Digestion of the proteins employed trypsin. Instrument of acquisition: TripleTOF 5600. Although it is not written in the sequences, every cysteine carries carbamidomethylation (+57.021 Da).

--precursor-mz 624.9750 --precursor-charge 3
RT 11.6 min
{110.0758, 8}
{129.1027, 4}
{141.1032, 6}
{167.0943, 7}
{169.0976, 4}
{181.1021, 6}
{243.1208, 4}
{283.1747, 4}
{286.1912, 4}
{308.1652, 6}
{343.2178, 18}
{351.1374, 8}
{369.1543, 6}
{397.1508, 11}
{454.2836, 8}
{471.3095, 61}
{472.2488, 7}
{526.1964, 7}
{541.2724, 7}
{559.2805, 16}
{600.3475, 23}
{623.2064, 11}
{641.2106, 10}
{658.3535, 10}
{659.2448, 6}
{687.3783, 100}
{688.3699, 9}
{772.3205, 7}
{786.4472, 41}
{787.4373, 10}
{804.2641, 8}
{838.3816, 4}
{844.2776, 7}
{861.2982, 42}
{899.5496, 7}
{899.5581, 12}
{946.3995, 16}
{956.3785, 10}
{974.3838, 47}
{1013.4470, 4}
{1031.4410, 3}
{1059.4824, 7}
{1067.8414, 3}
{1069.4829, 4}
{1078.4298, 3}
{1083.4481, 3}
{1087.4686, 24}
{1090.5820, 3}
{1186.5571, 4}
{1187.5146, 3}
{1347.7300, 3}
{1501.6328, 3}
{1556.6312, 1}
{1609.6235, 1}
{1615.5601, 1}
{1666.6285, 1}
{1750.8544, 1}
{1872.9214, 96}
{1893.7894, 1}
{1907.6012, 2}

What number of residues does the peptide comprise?
Length: 17 residues.

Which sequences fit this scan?
SDGHEDYGLLVSEPARK [almost certain, 99%]

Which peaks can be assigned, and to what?
687.3783 y(6), 1872.9214 precursor, 471.3095 y(4), 974.3838 b(9), 861.2982 b(8), 786.4472 y(7), 1087.4686 b(10), 600.3475 y(5), 397.1508 b(4), 623.2064 b(6)-H2O, 641.2106 b(6), 956.3785 b(9)-H2O, 454.2836 y(4)-NH3, 804.2641 b(7), 526.1964 b(5), 141.1032 internal-PA-CO, 369.1543 a(4), 129.1027 y(1)-H2O, 169.0976 internal-PA, 286.1912 y(2)-NH3, 1186.5571 b(11), 1347.7300 y(12)

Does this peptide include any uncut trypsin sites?
Missed cleavage count: 1; located after R16.

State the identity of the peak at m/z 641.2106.
The signal at m/z 641.2106 corresponds to b(6), namely the first 6 residues (SDGHED), charge 1+.

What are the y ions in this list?
y4, y5, y6, y7 and y12.

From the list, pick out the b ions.
b4, b5, b6, b7, b8, b9, b10 and b11.